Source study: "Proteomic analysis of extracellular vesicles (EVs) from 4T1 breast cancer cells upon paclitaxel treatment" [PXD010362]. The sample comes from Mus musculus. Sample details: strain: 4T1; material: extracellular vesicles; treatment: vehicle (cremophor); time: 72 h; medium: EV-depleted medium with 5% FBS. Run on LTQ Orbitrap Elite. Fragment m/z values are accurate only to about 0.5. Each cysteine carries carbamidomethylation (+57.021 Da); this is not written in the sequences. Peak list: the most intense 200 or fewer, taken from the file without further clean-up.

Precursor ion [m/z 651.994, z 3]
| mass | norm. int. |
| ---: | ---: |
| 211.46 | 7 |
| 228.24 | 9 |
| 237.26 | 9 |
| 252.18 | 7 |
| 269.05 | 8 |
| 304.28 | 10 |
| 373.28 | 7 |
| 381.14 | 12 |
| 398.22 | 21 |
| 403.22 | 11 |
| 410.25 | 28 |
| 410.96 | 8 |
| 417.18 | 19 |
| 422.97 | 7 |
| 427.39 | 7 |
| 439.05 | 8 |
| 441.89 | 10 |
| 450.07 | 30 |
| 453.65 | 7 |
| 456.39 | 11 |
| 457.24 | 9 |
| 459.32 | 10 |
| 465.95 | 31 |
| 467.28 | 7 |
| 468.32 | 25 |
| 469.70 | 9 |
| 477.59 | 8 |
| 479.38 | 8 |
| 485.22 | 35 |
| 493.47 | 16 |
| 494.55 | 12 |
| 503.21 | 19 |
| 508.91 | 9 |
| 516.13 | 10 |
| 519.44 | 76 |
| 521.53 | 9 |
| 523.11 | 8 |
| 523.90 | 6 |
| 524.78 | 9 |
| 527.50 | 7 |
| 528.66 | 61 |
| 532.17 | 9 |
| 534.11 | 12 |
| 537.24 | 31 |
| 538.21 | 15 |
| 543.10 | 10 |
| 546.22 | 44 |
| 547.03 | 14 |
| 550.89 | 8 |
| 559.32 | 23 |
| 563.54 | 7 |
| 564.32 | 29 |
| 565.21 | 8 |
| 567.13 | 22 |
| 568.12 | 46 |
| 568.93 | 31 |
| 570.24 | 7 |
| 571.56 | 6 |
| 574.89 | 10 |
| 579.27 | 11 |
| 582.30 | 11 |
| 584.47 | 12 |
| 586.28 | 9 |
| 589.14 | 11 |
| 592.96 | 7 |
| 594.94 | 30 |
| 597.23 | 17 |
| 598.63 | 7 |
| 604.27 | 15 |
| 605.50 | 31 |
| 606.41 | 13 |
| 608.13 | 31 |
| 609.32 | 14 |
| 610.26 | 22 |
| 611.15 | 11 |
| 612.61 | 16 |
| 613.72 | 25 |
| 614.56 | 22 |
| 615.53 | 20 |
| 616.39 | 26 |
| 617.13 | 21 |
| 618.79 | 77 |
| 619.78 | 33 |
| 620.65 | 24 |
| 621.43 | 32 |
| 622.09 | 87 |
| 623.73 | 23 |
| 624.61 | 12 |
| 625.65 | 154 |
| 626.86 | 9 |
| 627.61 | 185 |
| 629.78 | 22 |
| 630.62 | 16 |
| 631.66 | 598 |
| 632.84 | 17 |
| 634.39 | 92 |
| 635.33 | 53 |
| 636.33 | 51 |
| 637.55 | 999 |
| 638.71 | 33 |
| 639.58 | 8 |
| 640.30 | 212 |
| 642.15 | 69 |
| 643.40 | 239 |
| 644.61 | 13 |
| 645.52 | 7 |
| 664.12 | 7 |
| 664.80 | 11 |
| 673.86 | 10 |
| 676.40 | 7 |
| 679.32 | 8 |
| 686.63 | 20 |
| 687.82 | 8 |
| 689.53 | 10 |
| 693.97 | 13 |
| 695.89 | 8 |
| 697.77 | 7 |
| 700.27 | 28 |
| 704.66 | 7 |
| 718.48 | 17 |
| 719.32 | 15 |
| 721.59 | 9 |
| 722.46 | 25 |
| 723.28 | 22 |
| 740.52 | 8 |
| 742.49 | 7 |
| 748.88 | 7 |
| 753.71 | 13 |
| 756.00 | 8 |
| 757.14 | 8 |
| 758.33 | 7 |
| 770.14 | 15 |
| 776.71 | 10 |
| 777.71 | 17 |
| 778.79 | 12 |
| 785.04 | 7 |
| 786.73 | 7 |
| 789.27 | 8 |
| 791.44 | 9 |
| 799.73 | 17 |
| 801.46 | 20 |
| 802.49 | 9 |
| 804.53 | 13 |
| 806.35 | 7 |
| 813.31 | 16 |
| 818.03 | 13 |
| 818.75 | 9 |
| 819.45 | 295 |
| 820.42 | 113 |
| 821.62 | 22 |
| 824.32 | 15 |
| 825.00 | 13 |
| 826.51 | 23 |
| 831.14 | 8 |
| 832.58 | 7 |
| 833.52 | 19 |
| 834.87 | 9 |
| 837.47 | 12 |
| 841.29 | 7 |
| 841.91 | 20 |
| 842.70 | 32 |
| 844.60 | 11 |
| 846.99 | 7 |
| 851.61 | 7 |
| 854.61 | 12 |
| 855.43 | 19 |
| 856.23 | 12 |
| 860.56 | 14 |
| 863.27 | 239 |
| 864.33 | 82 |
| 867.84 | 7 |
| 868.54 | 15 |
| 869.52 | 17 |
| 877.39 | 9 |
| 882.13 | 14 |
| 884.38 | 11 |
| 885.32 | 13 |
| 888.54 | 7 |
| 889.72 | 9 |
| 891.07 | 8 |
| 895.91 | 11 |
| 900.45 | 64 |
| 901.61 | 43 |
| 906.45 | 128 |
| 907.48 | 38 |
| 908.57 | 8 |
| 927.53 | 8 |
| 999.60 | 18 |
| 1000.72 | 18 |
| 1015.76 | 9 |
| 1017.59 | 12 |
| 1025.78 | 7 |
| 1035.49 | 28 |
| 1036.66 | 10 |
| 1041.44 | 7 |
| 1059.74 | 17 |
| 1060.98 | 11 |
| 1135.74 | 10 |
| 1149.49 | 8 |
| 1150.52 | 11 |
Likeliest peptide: unidentified